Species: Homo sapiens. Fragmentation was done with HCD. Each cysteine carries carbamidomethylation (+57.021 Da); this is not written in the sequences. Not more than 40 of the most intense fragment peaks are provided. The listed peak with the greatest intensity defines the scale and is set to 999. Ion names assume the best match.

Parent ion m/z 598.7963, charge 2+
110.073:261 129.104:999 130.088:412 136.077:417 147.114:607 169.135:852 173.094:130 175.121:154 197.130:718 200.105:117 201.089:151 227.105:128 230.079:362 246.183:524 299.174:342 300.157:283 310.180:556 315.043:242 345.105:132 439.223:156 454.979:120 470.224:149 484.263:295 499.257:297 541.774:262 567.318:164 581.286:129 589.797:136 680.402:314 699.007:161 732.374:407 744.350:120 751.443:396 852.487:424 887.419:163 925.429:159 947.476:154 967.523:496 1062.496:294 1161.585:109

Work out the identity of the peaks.
147.114 = y1, 310.180 = y2, 439.223 = y3, 567.318 = y4, 680.402 = y5, 751.443 = y6, 852.487 = y7, 967.523 = y8, 484.263 = y8++, 541.774 = y9++, 230.079 = b2, 345.105 = b3, 887.419 = b8, 129.104 = y1-H2O, 130.088 = y1-NH3, 589.797 = parent-H2O++, 173.094 = int. TA, 136.077 = imm(Y)

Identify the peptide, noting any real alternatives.
NDDTALKEYK (confidence 99%)